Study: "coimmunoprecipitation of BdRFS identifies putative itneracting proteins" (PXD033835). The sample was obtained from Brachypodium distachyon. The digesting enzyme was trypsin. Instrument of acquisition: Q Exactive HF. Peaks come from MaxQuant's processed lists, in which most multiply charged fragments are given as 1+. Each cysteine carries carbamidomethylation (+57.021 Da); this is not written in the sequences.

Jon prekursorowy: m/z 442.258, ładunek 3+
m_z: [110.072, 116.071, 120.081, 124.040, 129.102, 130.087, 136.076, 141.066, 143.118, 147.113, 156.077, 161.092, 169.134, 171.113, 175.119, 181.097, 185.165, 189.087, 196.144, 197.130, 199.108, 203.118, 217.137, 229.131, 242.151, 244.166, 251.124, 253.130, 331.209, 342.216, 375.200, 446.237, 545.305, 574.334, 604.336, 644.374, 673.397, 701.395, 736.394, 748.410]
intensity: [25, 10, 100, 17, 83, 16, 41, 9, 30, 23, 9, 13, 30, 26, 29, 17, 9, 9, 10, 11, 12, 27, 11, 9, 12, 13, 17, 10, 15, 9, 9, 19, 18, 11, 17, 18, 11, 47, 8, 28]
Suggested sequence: AVAAPTIPATEKR
Confidence: highly likely, 90%
Molecular formula: C58H101N17O18
Monoisotopic mass: 1323.7510 Da
Intensity explained: 19%
Bond coverage: 5 of 12
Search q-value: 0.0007
Protein: Pyruvate, phosphate dikinase (LOC100840523, A0A0Q3J0Y5)
Protein positions: 61-73
Protein's organism: Brachypodium distachyon
Neutral mass: 1323.752 Da
Order not fixed by the main ion series: A1-V2, A4-I7, A9-K12
Marked peaks: a2 (143.12), b2 (171.11), y1 (175.12), b3 (242.15), y5 (604.34), y6 (701.40)